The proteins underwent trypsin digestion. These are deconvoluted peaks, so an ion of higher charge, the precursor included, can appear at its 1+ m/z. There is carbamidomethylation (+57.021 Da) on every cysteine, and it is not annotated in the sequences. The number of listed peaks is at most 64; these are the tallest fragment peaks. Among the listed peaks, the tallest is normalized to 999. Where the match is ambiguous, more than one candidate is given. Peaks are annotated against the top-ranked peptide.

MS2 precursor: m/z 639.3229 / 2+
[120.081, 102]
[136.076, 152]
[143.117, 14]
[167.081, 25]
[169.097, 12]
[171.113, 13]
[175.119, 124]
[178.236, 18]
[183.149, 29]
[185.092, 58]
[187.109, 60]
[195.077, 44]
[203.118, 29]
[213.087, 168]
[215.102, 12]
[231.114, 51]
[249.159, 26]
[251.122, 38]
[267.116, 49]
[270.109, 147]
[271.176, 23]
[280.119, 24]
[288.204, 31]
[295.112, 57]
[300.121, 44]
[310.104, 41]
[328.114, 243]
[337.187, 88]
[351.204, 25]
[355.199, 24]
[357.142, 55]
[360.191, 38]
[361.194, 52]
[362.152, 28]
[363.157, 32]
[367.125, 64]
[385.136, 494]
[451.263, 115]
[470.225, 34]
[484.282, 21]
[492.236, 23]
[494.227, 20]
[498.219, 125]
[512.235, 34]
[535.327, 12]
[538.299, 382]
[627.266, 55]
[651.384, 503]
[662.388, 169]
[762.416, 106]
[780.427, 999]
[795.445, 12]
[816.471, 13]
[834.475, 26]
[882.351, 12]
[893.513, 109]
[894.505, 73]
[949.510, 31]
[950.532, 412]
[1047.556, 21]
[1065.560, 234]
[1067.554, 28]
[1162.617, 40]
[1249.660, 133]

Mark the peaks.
[(780.427, "y6"), (651.384, "y5"), (385.136, "b4"), (950.532, "y8"), (538.299, "y4"), (328.114, "b3"), (1065.560, "y9"), (213.087, "b2"), (136.076, "immonium Y"), (270.109, "int(PDG)"), (498.219, "b5"), (175.119, "y1"), (451.263, "y3"), (893.513, "y7"), (762.416, "y6-H2O"), (367.125, "b4-H2O"), (185.092, "a2"), (357.142, "a4"), (627.266, "b6"), (195.077, "b2-H2O"), (300.121, "a3"), (310.104, "b3-H2O"), (1162.617, "y10"), (512.235, "int(PDGLE)"), (470.225, "a5"), (288.204, "y2"), (271.176, "y2-NH3"), (1047.556, "y9-H2O"), (143.117, "int(GL-CO)"), (171.113, "int(GL)")]

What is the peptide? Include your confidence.
(fo)-SPDGLEISYIR, probability 90%

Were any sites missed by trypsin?
Count: 0.

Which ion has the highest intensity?
The peak at m/z 780.427 is y6: the last 6 residues (EISYIR), charge 1+.

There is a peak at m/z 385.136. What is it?
m/z 385.136 = b4; the first 4 residues (SPDG), charge 1+.

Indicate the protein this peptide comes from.
Fatty acid-binding protein, muscle (LOC113493519, A0A7E5VGA5, Trichoplusia ni), residues 97 to 107.